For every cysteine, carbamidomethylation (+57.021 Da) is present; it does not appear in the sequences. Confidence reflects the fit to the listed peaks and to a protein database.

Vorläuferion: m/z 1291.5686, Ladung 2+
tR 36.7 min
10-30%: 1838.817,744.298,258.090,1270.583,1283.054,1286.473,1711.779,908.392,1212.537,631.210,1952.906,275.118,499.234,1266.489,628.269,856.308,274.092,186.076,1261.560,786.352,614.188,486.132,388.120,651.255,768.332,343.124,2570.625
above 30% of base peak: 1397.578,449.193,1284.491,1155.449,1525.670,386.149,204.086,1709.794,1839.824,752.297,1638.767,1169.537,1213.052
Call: (+43.01)-DSPCQLEALKLESCGVTSDNCR
ID confidence: 99%
Calculated mass: 2581.1207 Da; Bonds covered: 14 of 21; Observed mass: 2581.123 Da; Order not fixed by the main ion series: S2-P3, C4-Q5, S13-C14, G15-V16, S18-D19, N20-R22
Explained peaks: 258.090 (internal-PC), 343.124 (b3+), 386.149 (internal-PCQ), 449.193 (y3+), 499.234 (internal-PCQL), 614.188 (b5-NH3+), 631.210 (b5+), 651.255 (y5+), 744.298 (b6+), 752.297 (y6+), 856.308 (b7-NH3+), 908.392 (y8+), 1155.449 (y10+), 1212.537 (y21++), 1266.489 (y11-H2O+), 1283.054 (precursor-NH3++), 1284.491 (y11+), 1397.578 (y12+), 1525.670 (y13+), 1638.767 (y14+), 1709.794 (y15+), 1838.817 (y16+), 1839.824 (y16+ 13C)

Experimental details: The sample originates from Homo sapiens. Recorded for this sample: material: lung tissue; clinical group: lung squamous cell carcinoma tumor; method: label-free LC-MS/MS, Q Exactive, basic reversed-phase fractionation; fraction: bRPLC fraction 11. Peptides were produced with trypsin as the protease. Fragmentation by HCD.